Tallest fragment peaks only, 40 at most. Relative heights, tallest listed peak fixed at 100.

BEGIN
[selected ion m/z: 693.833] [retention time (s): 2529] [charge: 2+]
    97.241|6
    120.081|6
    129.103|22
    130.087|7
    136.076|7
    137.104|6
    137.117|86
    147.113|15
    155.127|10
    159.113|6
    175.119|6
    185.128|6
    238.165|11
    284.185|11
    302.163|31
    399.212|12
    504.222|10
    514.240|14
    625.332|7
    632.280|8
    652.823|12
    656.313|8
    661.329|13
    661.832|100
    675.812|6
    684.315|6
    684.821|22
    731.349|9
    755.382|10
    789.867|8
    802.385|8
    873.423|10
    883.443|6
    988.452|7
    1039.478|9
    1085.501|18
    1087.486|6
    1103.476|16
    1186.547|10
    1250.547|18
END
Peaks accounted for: 120.081 F immonium, 137.117 y1-H2O, 155.127 y1, 238.165 y2-CH4SO, 284.185 b2, 302.163 y2, 399.212 b3, 504.222 y4, 514.240 b4, 632.280 y5, 656.313 b6, 661.832 p-CH4SO++, 684.821 p-H2O++, 731.349 y6, 755.382 b7, 802.385 y7, 873.423 y8, 883.443 b8, 988.452 y9, 1039.478 y10-CH4SO, 1085.501 b10, 1103.476 y10, 1186.547 y11-CH4SO, 1250.547 y11
Candidate peptides:
  K[Label:13C(6)15N(2)]FDDAAVQSDM[Oxidation]K[Label:13C(6)15N(2)] | 99%
Mods: a heavy SILAC label on K1, oxidation on M11 and a heavy SILAC label on K12
Calculated monoisotopic mass: 1385.6468 Da
Neutral mass: 1385.651 Da
Residues whose order the peaks leave open: S9-D10

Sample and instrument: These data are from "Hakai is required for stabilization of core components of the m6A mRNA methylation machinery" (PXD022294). Biological source: Drosophila melanogaster. Conditions of this sample: strain: S2R+; material: cells; silac mix: Hakai knockdown (heavy) vs lacZ control knockdown (light), forward. Digest: trypsin. MS2 spectra: HCD, acquired on Q Exactive Plus.